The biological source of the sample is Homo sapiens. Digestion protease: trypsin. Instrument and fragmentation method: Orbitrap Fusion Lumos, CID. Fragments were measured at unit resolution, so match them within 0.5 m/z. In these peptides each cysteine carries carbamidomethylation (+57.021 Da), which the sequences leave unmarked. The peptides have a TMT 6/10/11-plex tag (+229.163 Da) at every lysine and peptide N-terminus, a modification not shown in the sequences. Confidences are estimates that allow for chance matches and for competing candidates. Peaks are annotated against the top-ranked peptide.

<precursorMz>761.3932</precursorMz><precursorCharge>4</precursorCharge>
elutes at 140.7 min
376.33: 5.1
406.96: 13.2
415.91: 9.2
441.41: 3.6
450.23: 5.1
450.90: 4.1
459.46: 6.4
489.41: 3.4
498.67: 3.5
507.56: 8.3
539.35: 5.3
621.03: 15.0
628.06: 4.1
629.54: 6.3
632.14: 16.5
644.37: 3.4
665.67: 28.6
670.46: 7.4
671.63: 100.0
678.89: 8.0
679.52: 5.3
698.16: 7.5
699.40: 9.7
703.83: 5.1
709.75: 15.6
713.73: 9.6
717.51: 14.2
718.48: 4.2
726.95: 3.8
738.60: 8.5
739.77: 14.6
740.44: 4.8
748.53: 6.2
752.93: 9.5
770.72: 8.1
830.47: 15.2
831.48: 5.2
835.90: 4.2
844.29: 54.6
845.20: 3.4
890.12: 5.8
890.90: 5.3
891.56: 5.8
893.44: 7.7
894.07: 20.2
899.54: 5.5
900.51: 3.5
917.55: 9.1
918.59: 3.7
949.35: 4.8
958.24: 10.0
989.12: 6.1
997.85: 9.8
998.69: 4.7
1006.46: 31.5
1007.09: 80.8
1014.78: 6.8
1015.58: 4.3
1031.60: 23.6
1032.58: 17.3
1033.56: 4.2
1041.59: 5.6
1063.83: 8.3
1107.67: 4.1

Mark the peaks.
y15+++	671.63
y12++	844.29
y15++	1006.46
b8	1031.60
b8 isotope	1032.58
y9++	632.14
y16+++	709.75
b6	830.47
b5	717.51
y14++	958.24
b5-H2O	699.40
b6++	415.91
b7	917.55
y17+++	738.60
y16++	1063.83
y11++	770.72
b11++	678.89
b7-H2O	899.54
y2	539.35
b6 isotope	831.48
y1	376.33
b5 isotope	718.48
b7 isotope	918.59
b7-H2O isotope	900.51

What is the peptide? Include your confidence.
DITGTLSNPEVFNYGVETHEAYK
Posterior probability: 99%
Runners-up: none

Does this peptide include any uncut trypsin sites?
None present.

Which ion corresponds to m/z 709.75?
m/z 709.75 is labelled y16+++, which refers to the last 16 residues (NPEVFNYGVETHEAYK), charge 3+.